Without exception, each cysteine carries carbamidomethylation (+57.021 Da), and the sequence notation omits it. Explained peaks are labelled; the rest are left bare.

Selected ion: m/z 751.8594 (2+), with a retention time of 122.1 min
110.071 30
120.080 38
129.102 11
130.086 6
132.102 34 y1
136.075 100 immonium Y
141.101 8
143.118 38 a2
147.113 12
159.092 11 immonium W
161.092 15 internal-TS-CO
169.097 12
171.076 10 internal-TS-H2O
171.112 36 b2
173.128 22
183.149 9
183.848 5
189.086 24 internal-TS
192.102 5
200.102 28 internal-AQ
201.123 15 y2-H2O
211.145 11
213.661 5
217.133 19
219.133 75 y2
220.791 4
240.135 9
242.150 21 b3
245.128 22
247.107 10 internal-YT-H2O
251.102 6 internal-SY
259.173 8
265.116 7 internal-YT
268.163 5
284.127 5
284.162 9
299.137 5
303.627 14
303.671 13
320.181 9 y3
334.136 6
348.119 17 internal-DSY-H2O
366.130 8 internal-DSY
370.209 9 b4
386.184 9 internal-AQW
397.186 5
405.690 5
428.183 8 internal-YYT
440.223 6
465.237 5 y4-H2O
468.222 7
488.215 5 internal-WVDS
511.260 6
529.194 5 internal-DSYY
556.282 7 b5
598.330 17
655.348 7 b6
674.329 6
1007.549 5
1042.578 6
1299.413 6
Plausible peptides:
1) GLAQWVDSYYTSL (prob. 99%)
Mods: none
Calculated monoisotopic mass: 1501.7089 Da
Error: -3.1 ppm
Matched intensity: 59%
Backbone bonds with an ion: 8 of 12
Precursor neutral mass: 1501.704 Da

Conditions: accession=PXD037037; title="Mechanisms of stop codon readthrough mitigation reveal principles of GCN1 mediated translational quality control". The study's record names Caenorhabditis elegans and Homo sapiens. Digestion protease: trypsin. Peptides were fragmented with HCD and the spectra were recorded on Q Exactive HF.